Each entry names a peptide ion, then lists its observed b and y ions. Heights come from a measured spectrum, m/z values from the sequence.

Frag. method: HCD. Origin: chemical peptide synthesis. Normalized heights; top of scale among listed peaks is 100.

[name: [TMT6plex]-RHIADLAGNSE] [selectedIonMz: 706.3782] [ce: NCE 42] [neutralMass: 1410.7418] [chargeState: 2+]
(148.060 6) <y1>
(235.092 10) <y2>
(386.271 9) <b1>
(411.743 100) <b5 2+>
(468.285 12) <b6 2+>
(503.803 9) <b7 2+>
(523.330 3) <b2>
(532.314 9) <b8 2+>
(589.336 8) <b9 2+>
(822.478 28) <b5>
(935.562 4) <b6>
(1006.600 3) <b7>
(1063.621 4) <b8>
//

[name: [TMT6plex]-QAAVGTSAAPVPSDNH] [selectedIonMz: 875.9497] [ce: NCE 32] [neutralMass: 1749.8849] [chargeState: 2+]
(156.077 25) <y1>
(270.120 14) <y2>
(358.229 12) <b1>
(385.147 8) <y3>
(429.266 10) <b2>
(472.179 5) <y4>
(500.303 18) <b3>
(569.231 100) <y5>
(599.371 25) <b4>
(656.393 8) <b5>
(668.300 2) <y6>
(757.441 11) <b6>
(765.353 15) <y7>
(836.390 4) <y8>
(844.473 14) <b7>
(915.510 26) <b8>
(986.547 64) <b9>
(994.459 2) <y10>
(1083.600 5) <b10>
(1152.528 2) <y12>
(1182.668 32) <b11>
(1481.780 2) <b14>
//

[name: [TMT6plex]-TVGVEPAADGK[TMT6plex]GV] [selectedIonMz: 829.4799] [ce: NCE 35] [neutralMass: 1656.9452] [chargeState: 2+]
(331.218 56) <b1>
(430.286 32) <b2>
(487.308 40) <b3>
(532.366 8) <y3>
(586.376 50) <b4>
(589.387 100) <y4>
(704.414 14) <y5>
(715.419 71) <b5>
(742.430 14) <b11 2+>
(770.940 9) <b12 2+>
(775.451 14) <y6>
(812.472 8) <b6>
(846.488 7) <y7>
(943.541 65) <y8>
(954.546 9) <b8>
(1069.573 37) <b9>
(1072.584 23) <y9>
(1171.652 6) <y10>
(1228.673 24) <y11>
(1327.742 13) <y12>
//

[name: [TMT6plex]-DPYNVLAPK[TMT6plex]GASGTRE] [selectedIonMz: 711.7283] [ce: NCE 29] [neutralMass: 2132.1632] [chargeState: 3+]
(345.197 100) <b1>
(566.320 62) <y9 2+>
(601.838 38) <y10 2+>
(658.380 25) <y11 2+>
(719.356 50) <b4>
(728.932 12) <b9 2+>
(818.425 38) <b5>
(894.994 88) <y15 2+>
(931.509 25) <b6>
(1002.546 12) <b7>
(1131.632 25) <y9>
//

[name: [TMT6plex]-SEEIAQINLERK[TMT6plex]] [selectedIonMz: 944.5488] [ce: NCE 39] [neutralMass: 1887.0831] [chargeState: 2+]
(317.202 31) <b1>
(376.276 62) <y1>
(446.245 41) <b2>
(532.377 32) <y2>
(565.348 7) <y7 2+>
(575.287 100) <b3>
(657.409 11) <y9 2+>
(688.371 39) <b4>
(721.930 8) <y10 2+>
(756.915 11) <b11 2+>
(759.409 36) <b5>
(774.503 6) <y4>
(887.467 38) <b6>
(888.546 10) <y5>
(1000.551 16) <b7>
(1001.630 19) <y6>
(1114.594 15) <b8>
(1129.689 13) <y7>
(1200.726 28) <y8>
(1313.810 15) <y9>
(1356.721 7) <b10>
(1442.853 8) <y10>
//

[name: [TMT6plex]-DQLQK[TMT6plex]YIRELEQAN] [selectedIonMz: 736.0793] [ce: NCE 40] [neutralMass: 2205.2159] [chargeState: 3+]
(133.061 74) <y1>
(204.098 14) <y2>
(345.197 100) <b1>
(473.256 57) <b2>
(536.332 58) <b5 2+>
(586.340 26) <b3>
(617.863 53) <b6 2+>
(674.405 35) <b7 2+>
(714.398 19) <b4>
(752.456 8) <b8 2+>
(810.949 4) <y11 2+>
(816.977 11) <b9 2+>
(867.491 4) <y12 2+>
(873.519 11) <b10 2+>
(931.520 9) <y13 2+>
(938.041 25) <b11 2+>
(972.511 6) <y8>
(1002.070 16) <b12 2+>
(1135.574 6) <y9>
//

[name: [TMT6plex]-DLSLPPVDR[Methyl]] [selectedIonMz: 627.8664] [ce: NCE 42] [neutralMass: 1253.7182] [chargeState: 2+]
(189.135 100) <y1>
(304.162 4) <y2>
(345.197 53) <b1>
(458.281 21) <b2>
(500.283 5) <y4>
(545.313 64) <b3>
(597.336 26) <y5>
(658.397 51) <b4>
(710.420 4) <y6>
(755.450 3) <b5>
(797.452 8) <y7>
(910.536 17) <y8>
(1066.598 1) <b8>
//

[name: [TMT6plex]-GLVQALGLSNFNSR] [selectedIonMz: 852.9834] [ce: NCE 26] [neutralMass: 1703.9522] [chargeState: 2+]
(175.119 20) <y1>
(262.151 7) <y2>
(287.192 19) <b1>
(376.194 8) <y3>
(400.276 79) <b2>
(499.344 97) <b3>
(523.262 9) <y4>
(627.403 74) <b4>
(637.305 11) <y5>
(698.440 62) <b5>
(724.337 47) <y6>
(811.524 100) <b6>
(837.421 17) <y7>
(868.545 27) <b7>
(894.443 100) <y8>
(981.629 53) <b8>
(1007.527 64) <y9>
(1068.661 20) <b9>
(1078.564 60) <y10>
(1182.704 10) <b10>
(1206.623 81) <y11>
(1305.691 57) <y12>
(1329.773 15) <b11>
(1418.775 10) <y13>
(1443.816 11) <b12>
(1530.848 14) <b13>
//